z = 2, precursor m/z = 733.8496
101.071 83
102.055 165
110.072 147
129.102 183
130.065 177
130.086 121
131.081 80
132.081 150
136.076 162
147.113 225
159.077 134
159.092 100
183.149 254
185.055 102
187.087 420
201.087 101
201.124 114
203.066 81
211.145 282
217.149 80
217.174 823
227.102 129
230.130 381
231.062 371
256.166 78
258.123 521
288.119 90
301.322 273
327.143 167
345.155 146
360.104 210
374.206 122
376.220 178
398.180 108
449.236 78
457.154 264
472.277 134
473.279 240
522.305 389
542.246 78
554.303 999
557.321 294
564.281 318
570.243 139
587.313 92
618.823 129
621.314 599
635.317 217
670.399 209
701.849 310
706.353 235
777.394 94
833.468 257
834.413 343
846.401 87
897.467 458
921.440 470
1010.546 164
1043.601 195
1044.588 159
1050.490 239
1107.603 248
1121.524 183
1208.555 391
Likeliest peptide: DDEPLYIGNRM[+15.9949]K
Match confidence: 99%
Modifications: oxidation on M11 | Theoretical neutral mass: 1465.6871 Da | Mass error: -1.7 ppm | Intensity explained: 42% | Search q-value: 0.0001 | From protein: Neurofascin (Nfasc, Q810U3) | Residues: 560-571 | Measured neutral mass: 1465.685 Da | Order not fixed by the main ion series: Y6-I7, G8-M11
Interpreted peaks: Imm-E = 102.055; y_1-H2O = 129.102; y_1-NH3 = 130.086; Imm-Y = 136.076; y_1 = 147.113; a_2 = 203.066; b_2 = 231.062; b_3 = 360.104; int(PLY) = 374.206; y_7++ = 449.236; b_4 = 457.154; y_9-CH4SO++ = 522.305; a_5 = 542.246; y_9++ = 554.303; b_5 = 570.243; y_10++ = 618.823; y_5 = 621.314; y_6-CH4SO = 670.399; precursor-CH4SO++ = 701.849; y_7-CH4SO = 833.468; b_7 = 846.401; y_7 = 897.467; y_8 = 1010.546; y_9-CH4SO = 1043.601; y_9 = 1107.603

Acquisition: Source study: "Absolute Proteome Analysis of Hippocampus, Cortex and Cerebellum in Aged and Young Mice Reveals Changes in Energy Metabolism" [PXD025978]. The sample comes from Mus musculus. Experimental condition: strain: C57BL/10J; extract: SDS lysate, MED FASP LysC and trypsin digest. Proteolysis: trypsin. Which instrument and fragmentation? Q Exactive HF and HCD.